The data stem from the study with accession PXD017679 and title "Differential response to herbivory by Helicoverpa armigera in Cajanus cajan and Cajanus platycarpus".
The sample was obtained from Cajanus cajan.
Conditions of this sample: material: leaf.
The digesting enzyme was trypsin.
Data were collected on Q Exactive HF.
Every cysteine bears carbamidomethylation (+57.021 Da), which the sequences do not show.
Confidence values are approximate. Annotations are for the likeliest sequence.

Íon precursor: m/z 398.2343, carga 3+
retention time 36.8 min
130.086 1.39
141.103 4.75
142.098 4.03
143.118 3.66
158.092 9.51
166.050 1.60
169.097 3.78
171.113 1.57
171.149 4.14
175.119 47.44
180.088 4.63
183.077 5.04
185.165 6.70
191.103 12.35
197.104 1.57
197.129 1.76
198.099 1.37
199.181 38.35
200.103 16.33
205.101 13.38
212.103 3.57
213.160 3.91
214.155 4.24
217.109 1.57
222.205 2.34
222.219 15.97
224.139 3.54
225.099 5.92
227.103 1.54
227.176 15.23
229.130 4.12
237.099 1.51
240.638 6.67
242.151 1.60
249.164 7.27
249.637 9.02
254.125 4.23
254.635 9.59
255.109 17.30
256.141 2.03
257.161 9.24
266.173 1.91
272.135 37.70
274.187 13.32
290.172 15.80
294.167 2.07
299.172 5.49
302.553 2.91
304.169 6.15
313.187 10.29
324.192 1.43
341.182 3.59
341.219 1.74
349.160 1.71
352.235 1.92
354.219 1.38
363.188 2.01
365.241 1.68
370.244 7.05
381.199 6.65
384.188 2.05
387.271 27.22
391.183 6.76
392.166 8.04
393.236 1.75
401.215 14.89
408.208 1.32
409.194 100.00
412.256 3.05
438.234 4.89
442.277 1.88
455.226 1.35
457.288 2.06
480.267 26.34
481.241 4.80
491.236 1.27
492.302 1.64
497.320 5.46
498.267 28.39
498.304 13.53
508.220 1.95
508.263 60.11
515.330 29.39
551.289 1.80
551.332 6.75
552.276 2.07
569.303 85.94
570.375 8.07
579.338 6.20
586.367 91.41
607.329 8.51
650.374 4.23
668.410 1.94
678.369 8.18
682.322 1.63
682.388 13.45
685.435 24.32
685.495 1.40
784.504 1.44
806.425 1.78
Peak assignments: y(1) (175.119), y(2) (274.187), y(3) (387.271), y(4) (515.330), y(5) (586.367), y(6) (685.435), y(7) (784.504), b(2) (272.135), b(3) (409.194), b(3)++ (205.101), b(4) (508.263), b(4)++ (254.635), b(5) (607.329), b(5)++ (304.169), b(6) (678.369), b(7) (806.425), y(1)-NH3 (158.092), y(2)-NH3 (257.161), y(3)-NH3 (370.244), y(4)-H2O (497.320), y(4)-NH3 (498.304), y(6)-NH3 (668.410), b(2)-H2O (254.125), b(2)-NH3 (255.109), b(3)-H2O (391.183), b(3)-NH3 (392.166), b(4)-NH3 (491.236), a(3) (381.199), a(4) (480.267), a(5) (579.338), a(6) (650.374), int. VA-CO (143.118), int. VA (171.113), int. LV-CO (185.165), int. AQ (200.103), int. LV (213.160), int. QL-CO (214.155), int. QL (242.151), int. RH-CO (266.173), int. RH (294.167), int. VAQ (299.172), int. AQL (313.187), int. QLV (341.219), int. RHV (393.236), int. VAQL (412.256), int. RHVV (492.302)
Hits:
#1 DRHVVAQLVR: 99%
Mods: none; Formula: C51H89N19O14; Precursor mass error: -2.1 ppm; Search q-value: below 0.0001; Source protein: (S)-2-hydroxy-acid oxidase (KK1_014425, A0A151SW34); Position in protein: 133-142; Taxon: Cajanus cajan; Residues whose order the peaks leave open: D1-R2